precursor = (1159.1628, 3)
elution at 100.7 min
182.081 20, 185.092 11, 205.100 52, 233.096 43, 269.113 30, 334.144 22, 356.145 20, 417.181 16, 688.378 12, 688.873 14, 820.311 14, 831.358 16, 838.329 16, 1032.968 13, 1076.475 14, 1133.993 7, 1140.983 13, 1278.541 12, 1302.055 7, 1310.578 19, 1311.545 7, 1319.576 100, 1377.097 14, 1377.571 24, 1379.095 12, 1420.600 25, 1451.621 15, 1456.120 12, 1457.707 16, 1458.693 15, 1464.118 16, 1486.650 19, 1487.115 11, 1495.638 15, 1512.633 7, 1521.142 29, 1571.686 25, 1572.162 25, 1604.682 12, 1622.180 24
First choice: TMTTNSSDPFLNSGTYHSRDESTDSGLSMSSY, probability 90%
Chemical formula: C142H215N39O59S2; Theoretical neutral mass: 3474.4464 Da; Precursor mass error: +5.8 ppm; Intensity explained: 70%; Protein: Transcriptional coactivator YAP1 (YAP1, P46937); Position in protein: 376-407
Identified fragments: 1319.576: y24^2, 205.100: a2, 233.096: b2, 269.113: y2, 1521.142: y28^2, 1571.686: y29^2, 1420.600: y26^2, 1622.180: y30^2, 334.144: b3, 182.081: y1, 356.145: y3, 1486.650: b28-NH3^2, 1310.578: y24-H2O^2, 831.358: y8, 417.181: b4-H2O, 1464.118: y27^2, 838.329: b8, 1451.621: b27^2, 820.311: b8-H2O, 1377.097: y25^2, 1140.983: y21^2, 1512.633: y28-NH3^2

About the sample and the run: Organism(s): Homo sapiens. Experimental condition: run type: fraction series; material: cell lysate tryptic digest; method: 2D SCX-RP UHPLC-MS/MS, long gradients; fraction: SCX 50 mM salt step. Fragmentation method: HCD.